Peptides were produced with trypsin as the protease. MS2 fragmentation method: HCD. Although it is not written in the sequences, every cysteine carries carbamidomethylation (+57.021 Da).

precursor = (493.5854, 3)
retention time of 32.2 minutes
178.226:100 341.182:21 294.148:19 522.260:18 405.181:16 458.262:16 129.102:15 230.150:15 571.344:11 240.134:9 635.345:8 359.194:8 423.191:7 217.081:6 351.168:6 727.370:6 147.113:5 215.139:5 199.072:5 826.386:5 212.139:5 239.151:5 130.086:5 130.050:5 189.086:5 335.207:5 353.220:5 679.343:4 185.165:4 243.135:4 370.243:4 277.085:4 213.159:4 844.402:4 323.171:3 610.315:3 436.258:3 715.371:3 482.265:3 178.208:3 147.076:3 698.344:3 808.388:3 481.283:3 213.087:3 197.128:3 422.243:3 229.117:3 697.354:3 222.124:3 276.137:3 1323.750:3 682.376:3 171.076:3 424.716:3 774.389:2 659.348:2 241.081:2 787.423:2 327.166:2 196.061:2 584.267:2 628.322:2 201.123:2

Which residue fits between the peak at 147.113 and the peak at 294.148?
Taking the difference yields 147.035, in agreement with methionine (M) with oxidation, residue mass 147.035.

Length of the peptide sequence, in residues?
Peptide length = 12 residues.

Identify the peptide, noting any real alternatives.
QKLEESELVEM(+15.99)K
P(correct): 0.99
Alternative assignments: none in contention

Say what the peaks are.
147.113 y1 +K
294.148 y2 +M(+15.99)
423.191 y3 +E
522.260 y4 +V
635.345 y5 +L
370.243 b3 +QKL
715.371 b6 +EES
844.402 b7 +E
129.102 y1-H2O
130.086 y1-NH3
230.150 y2-CH4SO
276.137 y2-H2O
359.194 y3-CH4SO
405.181 y3-H2O
458.262 y4-CH4SO
571.344 y5-CH4SO
787.423 y7-CH4SO
239.151 b2-H2O
240.134 b2-NH3
353.220 b3-NH3
481.283 b4-H2O
482.265 b4-NH3
610.315 b5-H2O
697.354 b6-H2O
698.344 b6-NH3
826.386 b7-H2O

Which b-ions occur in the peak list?
b3, b6 and b7.

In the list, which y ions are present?
y1, y2, y3, y4 and y5.

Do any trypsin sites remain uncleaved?
Missed sites: 1, after K2.

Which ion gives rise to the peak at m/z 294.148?
That's y2 at m/z 294.148, in other words the last 2 residues (MK), charge 1+.